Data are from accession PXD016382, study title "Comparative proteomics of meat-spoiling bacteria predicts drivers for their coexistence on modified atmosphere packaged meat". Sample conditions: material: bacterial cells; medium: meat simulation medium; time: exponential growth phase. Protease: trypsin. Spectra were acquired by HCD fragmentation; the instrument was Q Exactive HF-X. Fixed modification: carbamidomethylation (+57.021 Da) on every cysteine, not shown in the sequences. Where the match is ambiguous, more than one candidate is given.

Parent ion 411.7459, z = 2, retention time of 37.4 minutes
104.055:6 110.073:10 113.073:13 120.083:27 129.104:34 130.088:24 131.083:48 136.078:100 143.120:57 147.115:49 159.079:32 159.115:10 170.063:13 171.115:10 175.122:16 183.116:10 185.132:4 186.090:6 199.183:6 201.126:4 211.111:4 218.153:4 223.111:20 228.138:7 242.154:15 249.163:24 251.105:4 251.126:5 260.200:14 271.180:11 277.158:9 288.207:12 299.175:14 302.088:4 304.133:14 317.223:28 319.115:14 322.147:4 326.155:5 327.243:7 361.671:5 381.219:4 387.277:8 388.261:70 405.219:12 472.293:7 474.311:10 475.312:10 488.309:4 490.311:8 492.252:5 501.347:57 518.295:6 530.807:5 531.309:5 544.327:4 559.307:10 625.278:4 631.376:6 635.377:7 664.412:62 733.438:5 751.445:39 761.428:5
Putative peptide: ASYIAGIK
Match confidence: 99%
Elemental formula: C38H63N9O11 | Monoisotopic mass: 821.4647 Da | Error: +15.2 ppm | Matched intensity: 70% | Protein: Ribose ABC transporter permease (rbsC, A0AAW8RA05) | Position in protein: 203-210 | Species: Carnobacterium divergens | Observed mass: 821.477 Da | Order taken from the database: none
Interpreted peaks: y1-H2O 129.104 | y1-NH3 130.088 | a2 131.083 | imm. Y 136.078 | internal GI-CO 143.120 | y1 147.115 | b2 159.079 | internal GI 171.115 | internal IA 185.132 | internal SY-CO 223.111 | internal IAG 242.154 | internal YI-CO 249.163 | internal SY 251.105 | y2 260.200 | internal YI 277.158 | b3-H2O 304.133 | y3 317.223 | b3 322.147 | y4 388.261 | internal YIAG 405.219 | y5 501.347 | y6 664.412 | y7-H2O 733.438 | y7 751.445